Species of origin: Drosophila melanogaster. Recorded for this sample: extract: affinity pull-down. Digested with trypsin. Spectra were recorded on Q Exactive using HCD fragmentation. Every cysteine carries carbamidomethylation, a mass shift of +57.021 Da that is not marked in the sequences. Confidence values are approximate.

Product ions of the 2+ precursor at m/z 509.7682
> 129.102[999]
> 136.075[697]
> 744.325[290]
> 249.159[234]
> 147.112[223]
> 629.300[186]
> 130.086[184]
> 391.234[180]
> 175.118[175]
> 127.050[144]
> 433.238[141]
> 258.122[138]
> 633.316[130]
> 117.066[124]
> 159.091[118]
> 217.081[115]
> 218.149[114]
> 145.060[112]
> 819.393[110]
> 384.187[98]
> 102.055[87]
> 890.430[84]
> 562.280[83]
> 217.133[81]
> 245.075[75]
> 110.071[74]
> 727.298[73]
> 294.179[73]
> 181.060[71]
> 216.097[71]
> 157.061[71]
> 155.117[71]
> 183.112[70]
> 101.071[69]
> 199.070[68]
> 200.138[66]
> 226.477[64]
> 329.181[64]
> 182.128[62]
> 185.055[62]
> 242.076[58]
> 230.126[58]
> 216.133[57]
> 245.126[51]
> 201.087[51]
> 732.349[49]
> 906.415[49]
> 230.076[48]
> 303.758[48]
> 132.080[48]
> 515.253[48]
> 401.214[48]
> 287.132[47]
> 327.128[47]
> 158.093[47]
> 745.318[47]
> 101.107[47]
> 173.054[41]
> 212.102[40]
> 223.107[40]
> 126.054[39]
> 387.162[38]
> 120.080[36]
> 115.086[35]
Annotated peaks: 147.112 y1 | 218.149 y2 | 433.238 y4 | 562.280 y5 | 633.316 y6 | 819.393 y7 | 890.430 y8 | 200.138 b2 | 129.102 y1-18 | 130.086 y1-17 | 329.181 y3-17 | 182.128 b2-18 | 183.112 b2-17 | 101.107 a1 | 287.132 internal-SQA | 387.162 internal-WAE | 101.071 immonium Q | 102.055 immonium E | 159.091 immonium W
Interpretation: KAWAESQAK (0.99)
Mods: none
Formula: C45H71N13O14
Theoretical neutral mass: 1017.5243 Da
Intensity explained: 39%
Cleavages seen: 7 of 8
Neutral mass: 1017.522 Da
Residues the ladder does not order: S6-Q7